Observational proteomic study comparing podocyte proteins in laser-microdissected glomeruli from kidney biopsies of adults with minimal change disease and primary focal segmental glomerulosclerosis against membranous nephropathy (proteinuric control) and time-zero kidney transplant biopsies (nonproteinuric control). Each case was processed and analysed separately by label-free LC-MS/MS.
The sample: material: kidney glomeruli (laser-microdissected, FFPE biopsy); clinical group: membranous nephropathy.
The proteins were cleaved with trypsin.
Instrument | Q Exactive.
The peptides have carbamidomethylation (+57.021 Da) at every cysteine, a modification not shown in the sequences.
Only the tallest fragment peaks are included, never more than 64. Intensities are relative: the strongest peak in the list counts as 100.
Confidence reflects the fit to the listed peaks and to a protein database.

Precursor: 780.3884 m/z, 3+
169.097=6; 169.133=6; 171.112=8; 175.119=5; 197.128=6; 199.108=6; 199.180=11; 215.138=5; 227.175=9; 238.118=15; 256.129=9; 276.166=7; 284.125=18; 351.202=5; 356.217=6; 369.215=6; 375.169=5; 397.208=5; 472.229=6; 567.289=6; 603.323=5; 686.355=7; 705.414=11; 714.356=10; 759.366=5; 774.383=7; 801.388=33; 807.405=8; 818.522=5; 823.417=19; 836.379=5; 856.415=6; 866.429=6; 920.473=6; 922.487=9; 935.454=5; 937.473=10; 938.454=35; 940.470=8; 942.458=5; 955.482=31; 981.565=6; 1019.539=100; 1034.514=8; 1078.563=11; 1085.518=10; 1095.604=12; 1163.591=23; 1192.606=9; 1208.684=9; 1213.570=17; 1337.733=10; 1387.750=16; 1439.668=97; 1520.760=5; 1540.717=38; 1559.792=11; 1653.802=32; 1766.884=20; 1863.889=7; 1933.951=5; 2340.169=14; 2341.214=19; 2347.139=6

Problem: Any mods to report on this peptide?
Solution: None.

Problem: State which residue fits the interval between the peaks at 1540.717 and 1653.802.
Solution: The distance between the peaks is 113.085, which fits the residue mass of leucine or isoleucine (L/I), 113.084.

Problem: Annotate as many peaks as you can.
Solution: 175.119 = y(1)+ +R, 567.289 = y(5)+, 714.356 = y(6)+ +F, 801.388 = y(7)+ +S, 938.454 = y(8)+ +H, 1085.518 = y(9)+ +F, 1213.570 = y(11)+ +GA, 1439.668 = y(13)+ +PE, 1540.717 = y(14)+ +T, 1653.802 = y(15)+ +L, 1766.884 = y(16)+ +L, 199.108 = b(2)+ +TP, 686.355 = b(6)+, 1520.760 = b(14)-H2O+, 171.112 = a(2)+, 774.383 = parent-H2O+++, 284.125 = int. PEG, 375.169 = int. TCL

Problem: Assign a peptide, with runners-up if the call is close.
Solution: TPTCLLLTPEGAFHSFGYTAR 0.99

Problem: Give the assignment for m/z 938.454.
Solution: The peak at m/z 938.454 is the ion y(8)+, which here means the last 8 residues (HSFGYTAR), charge 1+.

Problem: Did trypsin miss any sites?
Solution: No missed sites.

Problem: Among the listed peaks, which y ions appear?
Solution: y1, y5, y6, y7, y8, y9, y11, y13, y14, y15 and y16.

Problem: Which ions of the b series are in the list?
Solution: b2 and b6.